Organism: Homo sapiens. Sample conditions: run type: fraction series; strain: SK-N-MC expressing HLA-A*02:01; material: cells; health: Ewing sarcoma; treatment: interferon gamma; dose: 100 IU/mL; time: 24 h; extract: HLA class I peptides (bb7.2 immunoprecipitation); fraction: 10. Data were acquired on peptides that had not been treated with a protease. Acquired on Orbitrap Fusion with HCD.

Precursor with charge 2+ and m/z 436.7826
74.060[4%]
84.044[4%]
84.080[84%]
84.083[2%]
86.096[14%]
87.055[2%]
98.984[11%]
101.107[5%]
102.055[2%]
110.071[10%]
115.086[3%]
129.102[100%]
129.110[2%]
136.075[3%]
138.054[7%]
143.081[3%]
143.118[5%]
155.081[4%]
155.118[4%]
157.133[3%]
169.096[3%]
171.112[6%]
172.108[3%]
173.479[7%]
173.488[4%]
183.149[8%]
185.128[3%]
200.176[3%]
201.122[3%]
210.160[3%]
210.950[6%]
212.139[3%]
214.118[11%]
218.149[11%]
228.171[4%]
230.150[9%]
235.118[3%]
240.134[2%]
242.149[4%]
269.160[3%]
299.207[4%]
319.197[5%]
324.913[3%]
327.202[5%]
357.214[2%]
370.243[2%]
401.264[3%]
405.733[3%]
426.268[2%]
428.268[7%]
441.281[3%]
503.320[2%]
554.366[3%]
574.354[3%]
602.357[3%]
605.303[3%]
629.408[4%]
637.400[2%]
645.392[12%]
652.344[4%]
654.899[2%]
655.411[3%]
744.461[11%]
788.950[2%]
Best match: KVAAALTKA - very strong
Calculated monoisotopic mass: 871.5491 Da; Share of listed intensity explained: 46%; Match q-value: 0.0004; Protein match: Hemoglobin subunit alpha (HBA, P01966); Protein positions: 62-70; Protein's organism: Bos taurus; Measured neutral mass: 871.551 Da; Order not fixed by the main ion series: K8-A9
Ion assignments:
| m/z | ion |
|---|---|
| 74.060 | Imm-T |
| 84.080 | Imm-K-17 |
| 86.096 | Imm-L/I |
| 101.107 | a1 |
| 200.176 | a2 |
| 201.122 | y2-17 |
| 210.160 | b2-18 |
| 212.139 | b5-18(2+) |
| 214.118 | AAA internal |
| 218.149 | y2 |
| 228.171 | b2 |
| 242.149 | VAA internal |
| 299.207 | b3 |
| 319.197 | y3 |
| 327.202 | AAAL internal |
| 357.214 | AALT internal |
| 370.243 | b4 |
| 428.268 | precursor-17(2+) |
| 441.281 | b5 |
| 503.320 | y5 |
| 554.366 | b6 |
| 574.354 | y6 |
| 637.400 | b7-18 |
| 645.392 | y7 |
| 655.411 | b7 |
| 744.461 | y8 |